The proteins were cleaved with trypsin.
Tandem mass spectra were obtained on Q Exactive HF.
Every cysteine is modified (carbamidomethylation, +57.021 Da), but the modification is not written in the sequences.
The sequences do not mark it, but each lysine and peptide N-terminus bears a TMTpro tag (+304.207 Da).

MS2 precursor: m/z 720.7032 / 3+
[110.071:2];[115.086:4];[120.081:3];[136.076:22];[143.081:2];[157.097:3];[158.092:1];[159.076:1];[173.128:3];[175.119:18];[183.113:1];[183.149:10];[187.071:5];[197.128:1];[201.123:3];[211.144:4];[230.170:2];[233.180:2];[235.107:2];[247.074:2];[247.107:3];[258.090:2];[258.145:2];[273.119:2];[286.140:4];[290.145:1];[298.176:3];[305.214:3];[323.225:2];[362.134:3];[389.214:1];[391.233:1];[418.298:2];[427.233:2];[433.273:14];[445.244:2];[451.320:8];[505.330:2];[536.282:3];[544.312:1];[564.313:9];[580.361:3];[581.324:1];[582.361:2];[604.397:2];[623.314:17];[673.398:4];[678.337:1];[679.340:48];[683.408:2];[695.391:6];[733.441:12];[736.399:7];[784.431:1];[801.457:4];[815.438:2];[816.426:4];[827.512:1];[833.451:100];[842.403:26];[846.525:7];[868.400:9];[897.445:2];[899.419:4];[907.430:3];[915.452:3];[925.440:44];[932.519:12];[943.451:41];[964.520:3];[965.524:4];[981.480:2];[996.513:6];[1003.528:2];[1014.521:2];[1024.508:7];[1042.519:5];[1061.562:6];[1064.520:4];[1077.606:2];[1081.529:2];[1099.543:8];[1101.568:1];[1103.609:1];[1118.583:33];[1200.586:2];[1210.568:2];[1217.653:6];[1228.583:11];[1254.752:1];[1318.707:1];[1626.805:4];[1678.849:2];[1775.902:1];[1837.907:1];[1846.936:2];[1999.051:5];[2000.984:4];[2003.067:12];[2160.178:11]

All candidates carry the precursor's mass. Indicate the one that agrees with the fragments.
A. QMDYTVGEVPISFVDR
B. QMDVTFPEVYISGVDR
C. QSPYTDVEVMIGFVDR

The answer is QMDYTVGEVPISFVDR, option A. In terms of matched b and y ions, the counts are 20 for A, 6 for B and 6 for C.

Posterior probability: 0.99
Fragment assignments:
175.12	y_1+ +R
290.15	y_2+ +D
389.21	y_3+ +V
536.28	y_4+ +F
623.31	y_5+ +S
736.40	y_6+ +I
833.45	y_7+ +P
932.52	y_8+ +V
1061.56	y_9+ +E
1118.58	y_10+ +G
1217.65	y_11+ +V
1318.71	y_12+ +T
433.27	b_1+ +Q
564.31	b_2+ +M
679.34	b_3+ +D
842.40	b_4+ +Y
943.45	b_5+ +T
1042.52	b_6+ +V
1099.54	b_7+ +G
1228.58	b_8+ +E
158.09	y_1-NH3+
273.12	y_2-NH3+
815.44	y_7-H2O+
816.43	y_7-NH3+
925.44	b_5-H2O+
1024.51	b_6-H2O+
1081.53	b_7-H2O+
1210.57	b_8-H2O+
915.45	a_5+
1014.52	a_6+
1200.59	a_8+
157.10	internal VG
159.08	internal GE-CO
173.13	internal TV-CO
183.11	internal TV-H2O
183.15	internal PI-CO
187.07	internal GE
197.13	internal VP
201.12	internal TV
211.14	internal PI
235.11	internal SF
247.07	internal MD
258.15	internal TVG
286.14	internal VGE
298.18	internal PIS
445.24	internal PISF
544.31	internal PISFV
120.08	imm(F)
136.08	imm(Y)
305.21	whole tag